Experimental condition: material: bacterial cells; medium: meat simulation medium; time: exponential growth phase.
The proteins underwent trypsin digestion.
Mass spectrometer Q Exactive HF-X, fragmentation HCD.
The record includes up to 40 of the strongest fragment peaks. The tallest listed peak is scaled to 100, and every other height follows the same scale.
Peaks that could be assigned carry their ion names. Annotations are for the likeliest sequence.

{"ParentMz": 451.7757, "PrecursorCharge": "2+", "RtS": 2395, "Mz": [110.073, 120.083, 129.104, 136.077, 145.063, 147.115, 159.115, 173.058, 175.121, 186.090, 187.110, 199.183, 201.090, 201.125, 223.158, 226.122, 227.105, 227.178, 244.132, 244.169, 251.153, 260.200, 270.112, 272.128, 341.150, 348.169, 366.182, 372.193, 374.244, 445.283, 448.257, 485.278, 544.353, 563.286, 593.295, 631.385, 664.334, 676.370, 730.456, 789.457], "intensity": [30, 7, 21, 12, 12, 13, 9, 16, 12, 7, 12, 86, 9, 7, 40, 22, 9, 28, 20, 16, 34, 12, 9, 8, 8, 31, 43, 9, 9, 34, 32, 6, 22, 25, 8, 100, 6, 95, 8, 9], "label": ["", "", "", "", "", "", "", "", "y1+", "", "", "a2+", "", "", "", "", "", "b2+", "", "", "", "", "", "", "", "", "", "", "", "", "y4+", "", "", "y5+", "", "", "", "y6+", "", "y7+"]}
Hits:
1) LILDTATR (0.99)
Elemental formula: C39H71N11O13
Precursor error: +15.0 ppm
Explained intensity: 32%
Cleavages seen: 5 of 7
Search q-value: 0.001
Residues whose order the peaks leave open: T5-T7